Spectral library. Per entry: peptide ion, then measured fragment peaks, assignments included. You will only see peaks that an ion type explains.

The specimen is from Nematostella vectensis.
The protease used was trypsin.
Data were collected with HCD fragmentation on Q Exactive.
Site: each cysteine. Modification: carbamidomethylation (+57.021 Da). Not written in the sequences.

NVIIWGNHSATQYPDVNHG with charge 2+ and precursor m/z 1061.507
mz 186.124 intens 41.1 "a2+"
mz 213.099 intens 43.4 "y2+"
mz 214.118 intens 90.5 "b2+"
mz 252.109 intens 15.0 "internal NH"
mz 310.115 intens 6.5 "y3-NH3+"
mz 327.143 intens 32.3 "y3+"
mz 327.202 intens 100.0 "b3+"
mz 351.177 intens 3.7 "internal VNH"
mz 426.208 intens 25.4 "y4+"
mz 440.285 intens 26.7 "b4+"
mz 621.263 intens 11.9 "y6-NH3+"
mz 638.289 intens 69.4 "y6+"
mz 801.347 intens 26.5 "y7+"
mz 841.870 intens 16.7 "y15++"
mz 889.899 intens 4.4 "y16-NH3++"
mz 898.406 intens 5.9 "y16++"
mz 934.501 intens 4.7 "b8+"
mz 954.942 intens 4.2 "y17++"
mz 955.446 intens 7.5 "b17++"
mz 1021.518 intens 6.7 "b9+"
mz 1030.455 intens 5.9 "y9+"
mz 1052.508 intens 4.1 "prec-H2O++"
mz 1053.004 intens 22.6 "prec-NH3++"
mz 1092.551 intens 6.2 "b10+"
mz 1101.484 intens 5.4 "y10+"
mz 1188.542 intens 23.4 "y11+"
mz 1321.663 intens 13.3 "b12+"
mz 1325.583 intens 6.4 "y12+"
mz 1439.625 intens 4.5 "y13+"
mz 1484.737 intens 16.8 "b13+"
mz 1496.636 intens 25.0 "y14+"
mz 1665.692 intens 6.1 "y15-NH3+"
mz 1682.729 intens 26.4 "y15+"
mz 1778.792 intens 4.6 "y16-NH3+"
mz 1795.832 intens 18.1 "y16+"
Chance of being right: 99%